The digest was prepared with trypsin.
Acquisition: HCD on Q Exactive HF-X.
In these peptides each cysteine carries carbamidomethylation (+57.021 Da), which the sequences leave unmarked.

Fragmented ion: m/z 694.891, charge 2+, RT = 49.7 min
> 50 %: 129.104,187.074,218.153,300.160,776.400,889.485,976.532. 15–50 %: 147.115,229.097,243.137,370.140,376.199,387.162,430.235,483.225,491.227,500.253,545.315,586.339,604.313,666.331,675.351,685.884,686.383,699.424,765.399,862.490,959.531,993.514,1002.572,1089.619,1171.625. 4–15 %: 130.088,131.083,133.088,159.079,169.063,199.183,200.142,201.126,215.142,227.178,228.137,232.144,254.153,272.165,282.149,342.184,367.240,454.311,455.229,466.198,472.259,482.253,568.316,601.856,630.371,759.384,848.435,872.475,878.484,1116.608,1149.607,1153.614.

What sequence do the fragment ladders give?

From precursor m/z 694.891 and charge 2+, the neutral mass comes to 1387.767 Da.

y series from the C-terminal end, starting value H2O + H+ (19.018):
y1 147.115: +128.097 = K
y2 218.153: +71.038 = A
y4 430.235: +212.082 = a gap that may be D + P (this step gives no order)
y5 586.339: +156.104 = R
y6 699.424: +113.085 = L/I
y7 862.490: +163.066 = Y
y8 976.532: +114.042 = N
y9 1089.619: +113.087 = L/I
From the end of the y ladder to the whole peptide (MH+): 299.16 = a gap that may be L/I + W (this step gives no order)

b-ion ladder, read starting at the N-terminus, from a single proton (1.007):
b 187.074: +186.067 = a gap that may be W, or A + D, or E + G (this step gives no order)
b 300.160: +113.086 = L/I
b 1171.625: +871.465 = residues not identified by this step
How far from the last b ion to MH+ minus water? 199.14 = a gap that may be A + K (this step gives no order)

That gives [186.067 Da]LLNYLR[212.082 Da]AK; these steps do not settle the rest. Any L could be I.

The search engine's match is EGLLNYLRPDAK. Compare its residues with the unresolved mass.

The gap of 186.067 is EG, calculated 186.064.
The gap of 212.082 is PD, calculated 212.080.
The peptide's calculated mass is 1387.746 Da.

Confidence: near certain, 99%
Labelled peaks: 129.104 [y1-H2O] | 130.088 [y1-NH3] | 147.115 [y1] | 159.079 [a2] | 169.063 [b2-H2O] | 187.074 [b2] | 199.183 [internal LL-CO] | 200.142 [y2-H2O] | 201.126 [y2-NH3] | 218.153 [y2] | 227.178 [internal LL] | 228.137 [internal LN] | 272.165 [a3] | 282.149 [b3-H2O] | 300.160 [b3] | 430.235 [y4] | 545.315 [y9 2+] | 586.339 [y5] | 601.856 [y10 2+] | 630.371 [y11 2+] | 685.884 [precursor-H2O 2+] | 686.383 [precursor-NH3 2+] | 699.424 [y6] | 862.490 [y7] | 976.532 [y8] | 1089.619 [y9] | 1153.614 [b10-H2O] | 1171.625 [b10]